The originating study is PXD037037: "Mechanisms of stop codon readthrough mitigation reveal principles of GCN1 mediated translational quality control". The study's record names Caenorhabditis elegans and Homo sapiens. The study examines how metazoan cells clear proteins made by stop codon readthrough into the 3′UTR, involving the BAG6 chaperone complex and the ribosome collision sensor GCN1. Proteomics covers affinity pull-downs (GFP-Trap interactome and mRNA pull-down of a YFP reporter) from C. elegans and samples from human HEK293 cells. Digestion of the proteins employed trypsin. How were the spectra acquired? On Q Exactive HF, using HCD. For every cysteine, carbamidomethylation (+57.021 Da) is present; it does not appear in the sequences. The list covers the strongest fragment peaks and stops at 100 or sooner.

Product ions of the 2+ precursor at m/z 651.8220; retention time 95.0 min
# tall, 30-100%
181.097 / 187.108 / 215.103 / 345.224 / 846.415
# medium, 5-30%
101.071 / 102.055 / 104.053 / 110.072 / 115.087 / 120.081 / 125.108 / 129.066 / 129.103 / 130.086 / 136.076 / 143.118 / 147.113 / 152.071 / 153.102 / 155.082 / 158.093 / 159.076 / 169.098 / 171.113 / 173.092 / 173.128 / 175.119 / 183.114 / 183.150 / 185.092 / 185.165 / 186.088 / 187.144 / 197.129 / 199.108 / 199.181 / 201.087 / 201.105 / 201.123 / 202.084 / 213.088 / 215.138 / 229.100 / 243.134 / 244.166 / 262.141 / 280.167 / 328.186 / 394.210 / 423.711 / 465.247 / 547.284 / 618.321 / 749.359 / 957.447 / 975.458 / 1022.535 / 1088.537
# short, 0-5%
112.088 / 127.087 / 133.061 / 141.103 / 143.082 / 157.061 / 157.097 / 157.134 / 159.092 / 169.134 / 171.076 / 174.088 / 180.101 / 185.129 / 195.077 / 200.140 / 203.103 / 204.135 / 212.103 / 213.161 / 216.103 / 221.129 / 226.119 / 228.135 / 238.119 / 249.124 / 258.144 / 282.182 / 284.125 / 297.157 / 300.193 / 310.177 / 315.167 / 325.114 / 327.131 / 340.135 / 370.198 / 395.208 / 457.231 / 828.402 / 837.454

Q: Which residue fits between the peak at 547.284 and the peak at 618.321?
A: A residue mass of 71.037, that of alanine (A), matches the observed gap of 71.037.

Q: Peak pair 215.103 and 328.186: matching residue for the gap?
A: Measured gap 113.083 versus residue mass 113.084: a match to leucine or isoleucine (L/I).

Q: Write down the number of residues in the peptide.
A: It contains 12 residues.

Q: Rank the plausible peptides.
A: DVIEPMASDGLR (confidence 99%)

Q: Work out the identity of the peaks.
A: 102.055 [immonium E]; 104.053 [immonium M]; 112.088 [immonium R-NH3]; 143.118 [GL-CO internal]; 158.093 [y1-NH3+]; 159.076 [AS internal]; 171.113 [GL internal]; 175.119 [y1+]; 185.165 [VI-CO internal]; 187.108 [a2+]; 201.105 [PM-CO internal]; 213.161 [VI internal]; 215.103 [b2+]; 215.138 [IE-CO internal]; 229.100 [PM internal]; 243.134 [IE internal]; 300.193 [a3+]; 310.177 [b3-H2O+]; 328.186 [b3+]; 345.224 [y3+]; 423.711 [y8++]; 457.231 [b4+]; 547.284 [y5+]; 618.321 [y6+]; 749.359 [y7+]; 828.402 [y8-H2O+]; 846.415 [y8+]; 957.447 [y9-H2O+]; 975.458 [y9+]; 1088.537 [y10+]

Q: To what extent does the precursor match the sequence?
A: Calculation gives m/z 651.8216, hence an error of +0.7 ppm.

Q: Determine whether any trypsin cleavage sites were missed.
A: None present.